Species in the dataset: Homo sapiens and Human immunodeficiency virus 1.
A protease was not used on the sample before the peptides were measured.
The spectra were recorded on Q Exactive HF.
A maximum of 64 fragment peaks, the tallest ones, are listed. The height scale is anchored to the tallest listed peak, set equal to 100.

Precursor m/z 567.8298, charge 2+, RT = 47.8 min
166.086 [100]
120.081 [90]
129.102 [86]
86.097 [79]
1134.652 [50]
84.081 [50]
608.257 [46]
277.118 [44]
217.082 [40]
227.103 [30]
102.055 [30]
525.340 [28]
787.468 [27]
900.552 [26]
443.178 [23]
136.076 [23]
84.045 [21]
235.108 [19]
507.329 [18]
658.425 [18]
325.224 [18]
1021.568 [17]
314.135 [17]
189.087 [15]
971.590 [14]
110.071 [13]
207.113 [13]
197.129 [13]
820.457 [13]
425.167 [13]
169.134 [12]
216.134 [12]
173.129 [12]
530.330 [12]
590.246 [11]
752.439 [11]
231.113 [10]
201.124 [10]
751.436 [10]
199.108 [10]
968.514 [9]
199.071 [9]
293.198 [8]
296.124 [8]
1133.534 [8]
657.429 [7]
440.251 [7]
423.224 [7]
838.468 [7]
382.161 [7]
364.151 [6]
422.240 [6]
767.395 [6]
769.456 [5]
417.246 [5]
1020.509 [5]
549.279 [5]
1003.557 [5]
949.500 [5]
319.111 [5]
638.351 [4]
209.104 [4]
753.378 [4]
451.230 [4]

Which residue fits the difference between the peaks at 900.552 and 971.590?
The two peaks differ by 71.038; this matches alanine (A), residue mass 71.037.

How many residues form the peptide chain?
It has 9 residues.

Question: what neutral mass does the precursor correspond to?
1133.645 Da, i.e. (m/z − 1.00728) × 2.

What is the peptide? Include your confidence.
YAIEKIERI
Certainty: confident

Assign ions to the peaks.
{"84.045": "imm. E-H2O", "84.081": "imm. K-NH3", "86.097": "imm. L/I", "102.055": "imm. E", "136.076": "imm. Y", "207.113": "a2", "235.108": "b2", "417.246": "y3", "530.330": "y4", "658.425": "y5", "769.456": "y6-H2O", "787.468": "y6", "900.552": "y7", "971.590": "y8", "1003.557": "b8", "1134.652": "prec"}
Another precursor seems to contribute: LSKPVPESEF/2 at m/z 566.80, with y1 166.086, b2 201.124, y3 382.161, b5 525.340, y5 608.257, b7 751.436, b8 838.468